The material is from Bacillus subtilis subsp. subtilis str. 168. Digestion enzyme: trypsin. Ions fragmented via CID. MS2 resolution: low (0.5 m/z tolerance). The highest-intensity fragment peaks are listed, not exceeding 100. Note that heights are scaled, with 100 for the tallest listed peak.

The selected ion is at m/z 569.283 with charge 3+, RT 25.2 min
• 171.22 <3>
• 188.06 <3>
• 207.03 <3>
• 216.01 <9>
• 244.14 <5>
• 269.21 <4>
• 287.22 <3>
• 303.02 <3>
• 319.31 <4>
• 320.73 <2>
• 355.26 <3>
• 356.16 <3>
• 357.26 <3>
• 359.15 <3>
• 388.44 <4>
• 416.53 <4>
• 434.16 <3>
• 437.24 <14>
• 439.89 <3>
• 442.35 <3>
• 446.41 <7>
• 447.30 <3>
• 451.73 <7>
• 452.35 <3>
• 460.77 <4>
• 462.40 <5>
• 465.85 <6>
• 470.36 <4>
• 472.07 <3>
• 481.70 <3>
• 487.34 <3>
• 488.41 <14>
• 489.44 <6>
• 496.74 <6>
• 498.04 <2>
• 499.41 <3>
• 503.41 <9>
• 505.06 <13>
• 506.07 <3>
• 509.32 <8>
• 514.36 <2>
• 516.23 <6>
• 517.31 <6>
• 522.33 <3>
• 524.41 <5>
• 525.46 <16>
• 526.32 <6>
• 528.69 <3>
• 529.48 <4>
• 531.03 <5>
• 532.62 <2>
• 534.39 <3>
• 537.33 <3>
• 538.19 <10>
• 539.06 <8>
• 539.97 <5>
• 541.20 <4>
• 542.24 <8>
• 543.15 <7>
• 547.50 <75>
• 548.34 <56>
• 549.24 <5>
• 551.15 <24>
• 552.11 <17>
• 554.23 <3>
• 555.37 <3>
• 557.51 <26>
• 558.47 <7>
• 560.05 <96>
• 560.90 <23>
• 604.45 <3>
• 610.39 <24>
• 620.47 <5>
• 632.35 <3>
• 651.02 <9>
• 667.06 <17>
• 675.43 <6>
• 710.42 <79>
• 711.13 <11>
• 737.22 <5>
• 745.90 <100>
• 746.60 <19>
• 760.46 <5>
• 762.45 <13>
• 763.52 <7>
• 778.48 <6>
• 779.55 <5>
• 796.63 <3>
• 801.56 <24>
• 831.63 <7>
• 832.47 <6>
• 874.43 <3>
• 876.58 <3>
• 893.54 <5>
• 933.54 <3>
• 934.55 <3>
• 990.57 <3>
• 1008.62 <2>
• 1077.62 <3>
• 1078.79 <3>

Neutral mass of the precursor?
Result 1704.827 Da; calc: (m/z − 1.00728) × 3.

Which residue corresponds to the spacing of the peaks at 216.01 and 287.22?
Gap of 71.21 observed, consistent with residue mass 71.04 for alanine (A).

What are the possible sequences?
NTASLSTERQDDIQK (0.99)

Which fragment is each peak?
745.90,y13++
710.42,y12++
610.39,y10++
667.06,y11++
216.01,b2+
651.02,b12-H2O++
503.41,y4+
675.43,b7+
287.22,b3+
487.34,b5+